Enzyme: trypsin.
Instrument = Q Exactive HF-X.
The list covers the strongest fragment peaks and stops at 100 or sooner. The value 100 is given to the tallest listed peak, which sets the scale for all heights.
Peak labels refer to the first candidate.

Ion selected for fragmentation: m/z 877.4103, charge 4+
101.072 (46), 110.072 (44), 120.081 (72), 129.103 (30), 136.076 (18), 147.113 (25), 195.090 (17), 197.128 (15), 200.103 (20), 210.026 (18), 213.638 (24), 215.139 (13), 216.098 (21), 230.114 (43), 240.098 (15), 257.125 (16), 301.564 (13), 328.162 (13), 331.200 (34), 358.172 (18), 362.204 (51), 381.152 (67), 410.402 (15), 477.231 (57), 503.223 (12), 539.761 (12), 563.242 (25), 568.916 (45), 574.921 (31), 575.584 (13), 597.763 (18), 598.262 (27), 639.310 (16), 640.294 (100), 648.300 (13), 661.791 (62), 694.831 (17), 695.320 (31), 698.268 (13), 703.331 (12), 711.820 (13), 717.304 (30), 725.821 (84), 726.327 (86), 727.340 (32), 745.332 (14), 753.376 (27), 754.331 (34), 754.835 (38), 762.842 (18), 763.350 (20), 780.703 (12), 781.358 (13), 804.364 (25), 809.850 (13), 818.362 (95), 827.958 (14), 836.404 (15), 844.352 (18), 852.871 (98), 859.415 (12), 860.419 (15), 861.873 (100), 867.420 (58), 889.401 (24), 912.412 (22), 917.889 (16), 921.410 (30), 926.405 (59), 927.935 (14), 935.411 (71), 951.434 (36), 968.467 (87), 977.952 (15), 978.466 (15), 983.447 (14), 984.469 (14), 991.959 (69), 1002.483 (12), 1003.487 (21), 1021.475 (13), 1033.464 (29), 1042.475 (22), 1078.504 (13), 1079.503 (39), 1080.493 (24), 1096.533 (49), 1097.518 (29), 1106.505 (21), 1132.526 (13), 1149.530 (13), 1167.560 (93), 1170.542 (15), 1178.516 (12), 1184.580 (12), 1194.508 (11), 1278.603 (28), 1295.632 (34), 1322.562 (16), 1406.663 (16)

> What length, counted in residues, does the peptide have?
Residue count: 31.

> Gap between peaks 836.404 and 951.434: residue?
Gap of 115.030 observed, consistent with residue mass 115.027 for aspartate (D).

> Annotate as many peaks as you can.
101.072 is immonium Q, 110.072 is immonium H, 120.081 is immonium F, 129.103 is y1-H2O, 136.076 is immonium Y, 147.113 is y1, 195.090 is b2, 197.128 is LT-H2O internal, 200.103 is QA internal, 215.139 is LT internal, 216.098 is TN internal, 230.114 is y4-H2O++, 257.125 is QQ internal, 328.162 is QQA internal, 358.172 is NKD internal, 362.204 is y3, 381.152 is b4, 477.231 is y4, 539.761 is y9-H2O++, 574.921 is b16+++, 597.763 is b11++, 639.310 is y11-H2O++, 640.294 is y5, 695.320 is b19+++, 703.331 is y12-H2O++, 753.376 is y6, 780.703 is b21+++, 804.364 is b22+++, 836.404 is b8, 852.871 is b16-H2O++, 861.873 is b16++, 867.420 is y7, 926.405 is b17-H2O++, 935.411 is b17++, 951.434 is b9, 968.467 is y8, 983.447 is b18-NH3++, 991.959 is b18++, 1033.464 is b19-H2O++, 1042.475 is b19++, 1078.504 is y9-H2O, 1079.503 is y9-NH3, 1096.533 is y9, 1097.518 is b20-H2O++, 1106.505 is b20++, 1167.560 is y10, 1170.542 is b21++, 1194.508 is b11, 1278.603 is y22++, 1295.632 is y11, 1406.663 is y12-NH3

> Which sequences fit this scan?
1. HGADIRADDENKDGQ[+0.9840]VFLTQQAQTNIYDSQK, 85%
2. HGADIRADDEN[+0.9840]KDGQVFLTQQAQTNIYDSQK, 5%

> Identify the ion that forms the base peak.
mz=861.873; ion=b16++; description=the first 16 residues (HGADIRADDENKDGQV), charge 2+

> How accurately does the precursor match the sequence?
Error in ppm: -6.4 (calculated m/z 877.4159).